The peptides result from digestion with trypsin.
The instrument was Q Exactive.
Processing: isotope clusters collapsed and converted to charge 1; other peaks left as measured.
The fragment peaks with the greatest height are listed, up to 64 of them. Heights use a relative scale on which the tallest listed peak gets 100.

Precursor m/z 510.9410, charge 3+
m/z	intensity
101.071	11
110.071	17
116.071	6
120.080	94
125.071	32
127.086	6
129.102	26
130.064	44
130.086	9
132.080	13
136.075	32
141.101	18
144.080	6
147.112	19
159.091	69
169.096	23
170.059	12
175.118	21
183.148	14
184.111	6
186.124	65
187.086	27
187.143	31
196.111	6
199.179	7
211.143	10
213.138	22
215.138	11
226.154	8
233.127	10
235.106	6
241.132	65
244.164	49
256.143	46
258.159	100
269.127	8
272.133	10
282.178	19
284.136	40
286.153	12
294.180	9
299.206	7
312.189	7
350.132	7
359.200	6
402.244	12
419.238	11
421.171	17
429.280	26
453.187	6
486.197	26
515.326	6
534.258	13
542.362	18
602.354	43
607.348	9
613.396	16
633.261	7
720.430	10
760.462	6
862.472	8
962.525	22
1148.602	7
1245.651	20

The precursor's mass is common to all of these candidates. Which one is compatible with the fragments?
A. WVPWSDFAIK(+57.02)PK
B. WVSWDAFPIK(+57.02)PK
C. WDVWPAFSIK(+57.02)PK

Select A (WVPWSDFAIK(+57.02)PK).

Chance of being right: 90%
Assigned peaks: 258.159 is a2, 120.080 is Imm-F, 159.091 is Imm-W, 244.164 is y2, 486.197 is int(PWSD), 429.280 is y3, 129.102 is y1-18, 962.525 is y8, 1245.651 is y10, 147.112 is y1, 542.362 is y4, 421.171 is int(SDFA), 613.396 is y5, 286.153 is b2, 130.086 is y1-17, 226.154 is y2-18, 633.261 is int(PWSDF), 1148.602 is y9, 350.132 is int(SDF), 760.462 is y6